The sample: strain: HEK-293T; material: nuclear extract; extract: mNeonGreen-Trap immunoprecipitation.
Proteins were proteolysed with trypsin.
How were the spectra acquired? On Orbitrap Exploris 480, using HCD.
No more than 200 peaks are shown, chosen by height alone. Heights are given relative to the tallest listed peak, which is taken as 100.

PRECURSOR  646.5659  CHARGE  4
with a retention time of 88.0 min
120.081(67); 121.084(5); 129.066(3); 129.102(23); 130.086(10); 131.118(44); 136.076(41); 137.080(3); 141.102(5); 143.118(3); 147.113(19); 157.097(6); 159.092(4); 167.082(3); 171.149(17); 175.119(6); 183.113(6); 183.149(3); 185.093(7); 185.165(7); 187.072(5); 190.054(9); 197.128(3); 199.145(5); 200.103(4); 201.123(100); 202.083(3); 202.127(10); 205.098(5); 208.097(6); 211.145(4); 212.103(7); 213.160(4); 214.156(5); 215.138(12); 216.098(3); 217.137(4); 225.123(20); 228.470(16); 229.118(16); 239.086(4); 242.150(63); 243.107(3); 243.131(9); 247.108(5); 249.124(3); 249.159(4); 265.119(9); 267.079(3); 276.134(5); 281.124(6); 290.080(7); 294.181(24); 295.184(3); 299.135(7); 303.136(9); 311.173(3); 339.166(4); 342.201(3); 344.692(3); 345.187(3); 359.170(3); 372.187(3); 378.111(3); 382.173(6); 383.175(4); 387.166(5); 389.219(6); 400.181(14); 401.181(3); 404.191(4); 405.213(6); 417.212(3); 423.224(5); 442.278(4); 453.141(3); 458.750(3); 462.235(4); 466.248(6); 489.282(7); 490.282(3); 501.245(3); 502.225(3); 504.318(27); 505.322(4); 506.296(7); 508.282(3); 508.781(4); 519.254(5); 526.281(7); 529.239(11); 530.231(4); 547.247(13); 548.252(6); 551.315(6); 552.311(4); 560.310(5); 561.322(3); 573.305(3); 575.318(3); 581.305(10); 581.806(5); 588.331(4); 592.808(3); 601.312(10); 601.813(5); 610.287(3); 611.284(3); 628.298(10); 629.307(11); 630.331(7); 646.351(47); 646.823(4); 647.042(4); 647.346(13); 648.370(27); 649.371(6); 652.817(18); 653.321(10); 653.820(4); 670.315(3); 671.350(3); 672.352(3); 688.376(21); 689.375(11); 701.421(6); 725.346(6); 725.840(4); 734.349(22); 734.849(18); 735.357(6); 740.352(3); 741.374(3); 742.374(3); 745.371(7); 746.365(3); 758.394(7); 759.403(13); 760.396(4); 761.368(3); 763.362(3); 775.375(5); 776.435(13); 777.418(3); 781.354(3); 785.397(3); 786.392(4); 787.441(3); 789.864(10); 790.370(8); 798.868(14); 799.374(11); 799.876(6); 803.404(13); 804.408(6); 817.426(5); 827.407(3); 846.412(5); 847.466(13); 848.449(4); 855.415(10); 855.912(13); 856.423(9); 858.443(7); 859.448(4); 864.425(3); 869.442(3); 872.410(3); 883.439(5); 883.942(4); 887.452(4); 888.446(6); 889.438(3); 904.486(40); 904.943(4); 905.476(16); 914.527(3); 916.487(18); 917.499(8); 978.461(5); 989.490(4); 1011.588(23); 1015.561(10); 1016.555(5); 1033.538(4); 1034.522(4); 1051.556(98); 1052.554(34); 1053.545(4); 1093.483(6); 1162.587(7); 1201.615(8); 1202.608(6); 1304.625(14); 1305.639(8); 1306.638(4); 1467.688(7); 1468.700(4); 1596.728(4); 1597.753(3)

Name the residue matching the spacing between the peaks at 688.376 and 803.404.
The gap is 115.028, which matches aspartate (D), residue mass 115.027.

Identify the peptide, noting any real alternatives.
DLPSNTFVLEYCGEVLDHKEFK - 99%

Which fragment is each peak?
immonium F at 120.081, immonium F 13C at 121.084, y1-H2O at 129.102, y1-NH3 at 130.086, immonium Y at 136.076, immonium Y 13C at 137.080, y1 at 147.113, a2 at 201.123, a2 13C at 202.127, b2 at 229.118, int(PSN-H2O) at 281.124, int(CGE) at 290.080, y2 at 294.181, y2 13C at 295.184, int(PSN) at 299.135, int(VLE) at 342.201, y5++ at 344.692, int(PSNT) at 400.181, int(PSNT) 13C at 401.181, y3-H2O at 405.213, y3 at 423.224, int(EYCG) at 453.141, y7++ at 458.750, int(NTFV) at 462.235, y8++ at 508.282, int(PSNTF) at 547.247, int(PSNTF) 13C at 548.252, y4 at 551.315, y10++ at 601.312, y10++ 13C at 601.813, b6-H2O at 610.287, b6 at 628.298, y11++ at 652.817, y11++ 13C at 653.321, y11++ 13C2 at 653.820, y5-NH3 at 671.350, y5 at 688.376, y5 13C at 689.375, y12-H2O++ at 725.346, y12++ at 734.349, y12++ 13C at 734.849, y12++ 13C2 at 735.357, y6-H2O at 785.397, y13-H2O++ at 789.864, y13-H2O++ 13C at 790.370, y13++ at 798.868, y13++ 13C at 799.374, y13++ 13C2 at 799.876, y6 at 803.404, y6 13C at 804.408, y14-H2O++ at 846.412, y14++ at 855.415, y14++ 13C at 855.912, y15++ at 904.943, y7 at 916.487, y7 13C at 917.499, y8 at 1015.561, y10 at 1201.615, y11 at 1304.625, y11 13C at 1305.639, y11 13C2 at 1306.638, y12 at 1467.688, y12 13C at 1468.700, y13 at 1596.728

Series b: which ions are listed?
b2 and b6.